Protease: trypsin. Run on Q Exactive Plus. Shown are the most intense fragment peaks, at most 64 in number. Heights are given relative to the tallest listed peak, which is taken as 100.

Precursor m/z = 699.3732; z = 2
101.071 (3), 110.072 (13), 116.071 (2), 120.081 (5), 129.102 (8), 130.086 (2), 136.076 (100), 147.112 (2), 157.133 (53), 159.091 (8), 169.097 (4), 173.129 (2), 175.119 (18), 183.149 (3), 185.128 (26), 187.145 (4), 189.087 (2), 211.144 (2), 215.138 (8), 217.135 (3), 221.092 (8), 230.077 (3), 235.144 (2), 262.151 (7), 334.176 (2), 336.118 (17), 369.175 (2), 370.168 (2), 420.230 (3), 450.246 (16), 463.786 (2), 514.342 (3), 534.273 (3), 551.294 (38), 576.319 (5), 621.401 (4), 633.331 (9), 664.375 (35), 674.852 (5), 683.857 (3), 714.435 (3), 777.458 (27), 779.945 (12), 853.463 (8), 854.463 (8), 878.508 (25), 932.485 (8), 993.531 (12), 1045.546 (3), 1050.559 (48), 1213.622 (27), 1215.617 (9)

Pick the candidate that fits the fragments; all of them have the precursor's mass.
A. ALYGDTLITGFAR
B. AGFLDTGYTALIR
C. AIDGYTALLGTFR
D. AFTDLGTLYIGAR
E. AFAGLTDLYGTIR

Candidate A.

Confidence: 0.99
Fragment annotation: 120.081 immonium F, 136.076 immonium Y, 157.133 a2+, 175.119 y1+, 185.128 b2+, 187.145 internal TL-CO, 215.138 internal TL, 221.092 internal YG, 334.176 internal LYG, 336.118 internal YGD, 450.246 y4+, 551.294 y5+, 664.375 y6+, 777.458 y7+, 878.508 y8+, 993.531 y9+, 1050.559 y10+, 1213.622 y11+